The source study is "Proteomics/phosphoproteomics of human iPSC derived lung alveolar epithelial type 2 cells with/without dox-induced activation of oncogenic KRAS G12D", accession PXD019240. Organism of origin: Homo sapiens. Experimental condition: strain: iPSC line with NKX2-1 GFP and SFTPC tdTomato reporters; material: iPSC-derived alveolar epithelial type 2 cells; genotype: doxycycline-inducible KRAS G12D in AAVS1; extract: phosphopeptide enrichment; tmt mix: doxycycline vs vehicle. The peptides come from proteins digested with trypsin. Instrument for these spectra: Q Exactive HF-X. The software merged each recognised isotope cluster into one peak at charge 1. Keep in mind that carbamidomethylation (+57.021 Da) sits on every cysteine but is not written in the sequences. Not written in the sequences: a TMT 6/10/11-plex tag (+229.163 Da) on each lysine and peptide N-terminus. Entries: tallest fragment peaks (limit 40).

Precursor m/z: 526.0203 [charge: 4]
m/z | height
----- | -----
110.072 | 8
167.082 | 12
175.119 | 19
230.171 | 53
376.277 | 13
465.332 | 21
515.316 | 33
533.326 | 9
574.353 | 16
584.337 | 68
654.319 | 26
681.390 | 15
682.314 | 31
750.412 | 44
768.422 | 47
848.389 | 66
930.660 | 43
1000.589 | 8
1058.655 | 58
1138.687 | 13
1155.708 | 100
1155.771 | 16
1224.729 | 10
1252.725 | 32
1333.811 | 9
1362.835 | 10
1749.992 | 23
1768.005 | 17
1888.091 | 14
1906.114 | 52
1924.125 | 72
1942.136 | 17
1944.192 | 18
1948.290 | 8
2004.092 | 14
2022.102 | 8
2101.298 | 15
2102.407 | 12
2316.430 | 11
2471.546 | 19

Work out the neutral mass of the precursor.
It is 2100.052 Da, since (m/z − 1.00728) × 4 gives that value.

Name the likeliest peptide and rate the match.
- ERS[+79.9663]PS[+79.9663]PPTIQSKR	secure, 98%

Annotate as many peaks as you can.
1155.708: y8
584.337: b3-98
848.389: b5-98
1058.655: y7
230.171: cleaved tag
515.316: b2
682.314: b3
654.319: a3
175.119: y1
681.390: b4-98
1138.687: y8-17
1224.729: y9-98

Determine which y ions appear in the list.
y1, y7 and y8.

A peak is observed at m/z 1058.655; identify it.
m/z 1058.655: y7, the last 7 residues (PTIQSKR), charge 1+.